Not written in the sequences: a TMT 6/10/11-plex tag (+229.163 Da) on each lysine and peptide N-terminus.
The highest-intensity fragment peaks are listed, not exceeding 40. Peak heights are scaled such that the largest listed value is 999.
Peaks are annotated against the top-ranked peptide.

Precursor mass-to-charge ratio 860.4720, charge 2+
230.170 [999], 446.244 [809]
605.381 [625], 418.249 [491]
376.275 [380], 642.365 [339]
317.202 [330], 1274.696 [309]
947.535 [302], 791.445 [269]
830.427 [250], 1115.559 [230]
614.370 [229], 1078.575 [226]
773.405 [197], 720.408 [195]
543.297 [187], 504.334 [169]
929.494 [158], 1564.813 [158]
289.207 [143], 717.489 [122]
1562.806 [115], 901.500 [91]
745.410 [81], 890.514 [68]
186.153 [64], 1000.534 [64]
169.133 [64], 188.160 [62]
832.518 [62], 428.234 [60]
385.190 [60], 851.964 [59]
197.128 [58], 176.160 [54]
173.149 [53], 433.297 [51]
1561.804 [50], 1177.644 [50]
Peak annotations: 376.275: y1, 504.334: y2, 605.381: y3, 720.408: y4, 791.445: y5, 890.514: y6, 947.535: y7, 1078.575: y8, 1177.644: y9, 1274.696: y10, 317.202: b1, 446.244: b2, 543.297: b3, 642.365: b4, 773.405: b5, 830.427: b6, 929.494: b7, 1000.534: b8, 1115.559: b9, 428.234: b2-H2O, 289.207: a1, 418.249: a2, 614.370: a4, 745.410: a5, 901.500: a7, 851.964: parent-NH3++, 169.133: int(PV-CO), 197.128: int(PV), 385.190: int(PVMG), 230.170: cleaved tag
Best match: SEPVMGVADTQK [0.99]
Elemental formula: C68[13C]8H128N16[15N]2O24S
Theoretical neutral mass: 1718.9279 Da
Intensity explained: 90%
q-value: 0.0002
From protein: Stretchin-Mlck, isoform U (Strn-Mlck, A0A0B4KG35)
Taxon: Drosophila melanogaster
Measured neutral mass: 1718.929 Da
Residues the ladder does not order: none

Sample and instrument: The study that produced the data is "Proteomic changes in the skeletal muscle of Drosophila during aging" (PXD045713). Material from Drosophila melanogaster was analysed. The sample: run type: fraction series; strain: w1118; material: thorax (skeletal muscle), male; mixed conditions: age 1 week and 8 weeks; fraction: 9. Protein cleavage by trypsin. Measured on Orbitrap Fusion (HCD).